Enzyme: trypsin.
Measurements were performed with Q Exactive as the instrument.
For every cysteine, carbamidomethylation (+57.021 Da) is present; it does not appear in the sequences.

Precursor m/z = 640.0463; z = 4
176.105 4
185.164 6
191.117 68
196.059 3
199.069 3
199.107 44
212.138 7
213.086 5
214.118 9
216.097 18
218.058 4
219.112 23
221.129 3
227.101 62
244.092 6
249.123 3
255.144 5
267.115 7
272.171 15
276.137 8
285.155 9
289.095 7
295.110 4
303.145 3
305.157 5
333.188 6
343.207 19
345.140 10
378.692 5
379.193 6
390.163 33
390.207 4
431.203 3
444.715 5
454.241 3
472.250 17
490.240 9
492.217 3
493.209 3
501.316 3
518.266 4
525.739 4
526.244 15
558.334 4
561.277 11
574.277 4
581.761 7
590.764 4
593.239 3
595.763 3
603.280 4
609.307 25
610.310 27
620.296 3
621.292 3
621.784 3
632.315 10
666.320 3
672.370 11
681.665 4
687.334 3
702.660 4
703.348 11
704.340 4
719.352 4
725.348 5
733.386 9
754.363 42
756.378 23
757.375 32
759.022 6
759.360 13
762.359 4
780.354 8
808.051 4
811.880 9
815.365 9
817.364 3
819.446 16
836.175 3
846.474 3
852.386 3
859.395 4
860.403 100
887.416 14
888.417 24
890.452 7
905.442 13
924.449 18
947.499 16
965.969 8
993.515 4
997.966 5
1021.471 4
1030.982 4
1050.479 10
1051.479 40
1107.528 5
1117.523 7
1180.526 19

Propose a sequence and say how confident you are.
AFTNEM[Oxidation]KPDAYRPDTTAAAWER 0.99

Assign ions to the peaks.
y3 (490.24) | y4 (561.28) | y5 (632.32) | y6 (703.35) | y8 (905.44) | y10 (1117.52) | y13++ (754.36) | y14++ (811.88) | y15++ (860.40) | y16++ (924.45) | y17++ (997.97) | y20+++ (780.35) | b2 (219.11) | y8-NH3 (888.42) | y8-NH3++ (444.72) | y17-CH4SO++ (965.97) | a2 (191.12) | int(AAA) (214.12) | int(TNE) (345.14) | int(PDAYR) (603.28)

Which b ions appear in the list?
b2.

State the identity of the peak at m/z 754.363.
At m/z 754.363 the ion is y13++, which denotes the last 13 residues (AYRPDTTAAAWER), charge 2+.